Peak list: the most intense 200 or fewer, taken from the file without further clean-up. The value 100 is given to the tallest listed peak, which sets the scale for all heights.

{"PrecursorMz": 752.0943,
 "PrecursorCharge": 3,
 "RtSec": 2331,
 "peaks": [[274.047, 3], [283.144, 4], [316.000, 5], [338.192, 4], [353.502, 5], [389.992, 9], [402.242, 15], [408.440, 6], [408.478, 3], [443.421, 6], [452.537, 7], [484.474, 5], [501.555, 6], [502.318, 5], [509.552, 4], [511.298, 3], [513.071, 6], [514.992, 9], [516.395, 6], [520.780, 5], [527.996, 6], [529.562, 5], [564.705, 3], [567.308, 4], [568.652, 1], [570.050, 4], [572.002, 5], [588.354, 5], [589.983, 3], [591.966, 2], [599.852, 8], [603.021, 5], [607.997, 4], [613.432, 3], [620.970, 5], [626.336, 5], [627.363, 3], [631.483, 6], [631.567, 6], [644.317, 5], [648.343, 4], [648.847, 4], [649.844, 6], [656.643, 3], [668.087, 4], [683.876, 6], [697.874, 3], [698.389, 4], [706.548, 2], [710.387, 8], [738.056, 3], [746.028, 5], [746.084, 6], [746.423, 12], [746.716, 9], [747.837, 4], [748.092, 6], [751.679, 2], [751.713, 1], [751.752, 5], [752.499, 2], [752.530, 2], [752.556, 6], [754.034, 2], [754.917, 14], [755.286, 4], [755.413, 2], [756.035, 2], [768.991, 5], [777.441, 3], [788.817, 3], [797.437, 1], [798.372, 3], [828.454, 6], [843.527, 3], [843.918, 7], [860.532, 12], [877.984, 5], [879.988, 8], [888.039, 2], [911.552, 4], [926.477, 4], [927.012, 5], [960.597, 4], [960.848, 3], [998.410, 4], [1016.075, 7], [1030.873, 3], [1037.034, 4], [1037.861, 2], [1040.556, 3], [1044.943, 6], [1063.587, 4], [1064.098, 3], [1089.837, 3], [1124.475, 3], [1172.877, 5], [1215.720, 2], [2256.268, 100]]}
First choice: KPVATEYHLQQVIFVVPASK
Assignment confidence: strong, 90%
Alternatives: none
Error: +4.0 ppm | Share of listed intensity explained: 14% | Protein match: Peptidyl-prolyl cis-trans isomerase, hypothetical (BruAb1_0703, Q57E56) | Protein's organism: Brucella abortus | Residues the ladder does not order: P2-H8, I13-V16, P17-K20
Annotated peaks: {"402.242": "y4", "599.852": "y11-NH3²⁺", "648.343": "b11²⁺", "648.847": "b11²⁺ isotope", "697.874": "b12²⁺", "746.084": "precursor-H2O³⁺", "746.423": "precursor-NH3³⁺", "860.532": "y8", "926.477": "b8", "927.012": "b16²⁺", "1063.587": "y19²⁺", "1215.720": "y11"}

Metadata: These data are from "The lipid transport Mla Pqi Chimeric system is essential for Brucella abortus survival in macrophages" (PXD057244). The sample was sourced from Brucella abortus. Conditions of this sample: material: cell lysate; extract: Strep-tag affinity pull-down of MpcA (MagStrep XT beads). The digest was prepared with trypsin. Acquisition instrument: timsTOF Pro.